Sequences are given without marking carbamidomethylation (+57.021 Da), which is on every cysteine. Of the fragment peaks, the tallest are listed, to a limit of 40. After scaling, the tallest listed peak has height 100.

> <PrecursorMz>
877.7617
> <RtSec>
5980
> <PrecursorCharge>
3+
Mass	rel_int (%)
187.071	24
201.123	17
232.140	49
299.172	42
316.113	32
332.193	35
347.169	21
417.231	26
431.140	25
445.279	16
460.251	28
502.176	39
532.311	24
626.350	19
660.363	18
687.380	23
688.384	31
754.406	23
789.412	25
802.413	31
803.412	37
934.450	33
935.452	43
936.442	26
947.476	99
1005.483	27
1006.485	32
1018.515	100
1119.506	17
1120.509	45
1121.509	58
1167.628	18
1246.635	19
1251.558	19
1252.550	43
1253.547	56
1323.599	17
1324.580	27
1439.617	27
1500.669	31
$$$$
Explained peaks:
332.193,y3
445.279,y4
532.311,y5
660.363,y6
789.412,y7
947.476,y9
1018.515,y10
1246.635,y12
299.172,b3
626.350,b6
754.406,b7
1500.669,b15
Sequence: GLQVDLQSDGTAAEDIAASEQSLGQK (confidence 90%)
Modified residues: none
Calculated mass: 2630.2671 Da
Precursor mass error: -1.5 ppm
Intensity explained: 34%
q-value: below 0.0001
Neutral mass: 2630.263 Da
Residues the ladder does not order: G1-Q3, V4-L6, S8-E14, A18-S19, G24-K26
Looks chimeric with: DAEDAMDAMDGAVLDGR (2+), giving b2 187.071, y2 232.140, b3 316.113, y3 347.169, b4 431.140, y4 460.251, b5 502.176, y7 687.380, y11 1119.506

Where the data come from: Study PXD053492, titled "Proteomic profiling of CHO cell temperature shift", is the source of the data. Source organism: Cricetulus griseus. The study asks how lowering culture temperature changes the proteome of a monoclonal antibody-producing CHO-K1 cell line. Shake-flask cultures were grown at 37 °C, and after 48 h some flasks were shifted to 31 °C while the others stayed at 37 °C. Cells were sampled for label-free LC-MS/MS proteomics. Recorded for this sample: strain: CHO-K1 (monoclonal antibody producing); material: cells; medium: SFM-II; treatment: 37 °C (no shift). Digested with trypsin. The peptide ions were fragmented by HCD; the mass spectrometer was Orbitrap Eclipse.